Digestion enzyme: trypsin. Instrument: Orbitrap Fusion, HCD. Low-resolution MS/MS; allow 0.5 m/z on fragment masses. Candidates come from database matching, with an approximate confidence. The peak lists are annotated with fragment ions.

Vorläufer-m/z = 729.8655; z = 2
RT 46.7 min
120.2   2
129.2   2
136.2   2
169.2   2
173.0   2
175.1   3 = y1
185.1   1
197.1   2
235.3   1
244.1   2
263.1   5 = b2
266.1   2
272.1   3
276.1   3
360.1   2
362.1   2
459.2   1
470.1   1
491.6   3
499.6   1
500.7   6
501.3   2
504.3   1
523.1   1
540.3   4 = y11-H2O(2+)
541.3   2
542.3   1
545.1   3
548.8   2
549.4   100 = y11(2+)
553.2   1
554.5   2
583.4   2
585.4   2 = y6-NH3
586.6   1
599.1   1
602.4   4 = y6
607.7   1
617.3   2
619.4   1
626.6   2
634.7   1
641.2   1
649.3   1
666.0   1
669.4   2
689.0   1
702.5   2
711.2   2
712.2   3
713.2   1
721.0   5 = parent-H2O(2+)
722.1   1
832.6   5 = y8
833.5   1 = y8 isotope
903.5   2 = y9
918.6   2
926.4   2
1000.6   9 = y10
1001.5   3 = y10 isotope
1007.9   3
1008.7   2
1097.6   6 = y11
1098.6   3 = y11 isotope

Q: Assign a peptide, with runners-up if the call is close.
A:
1) FDVPPATEGPTTAR [near certain]

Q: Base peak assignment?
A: Identity of m/z 549.4: y11(2+) - the last 11 residues (PPATEGPTTAR), charge 2+.

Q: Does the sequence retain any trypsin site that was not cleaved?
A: There are none.

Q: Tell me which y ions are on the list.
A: y1, y6, y8, y9, y10 and y11.

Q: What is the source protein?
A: Adenosine kinase (BK022_13395, A0A1S1P509), residues 102 to 115.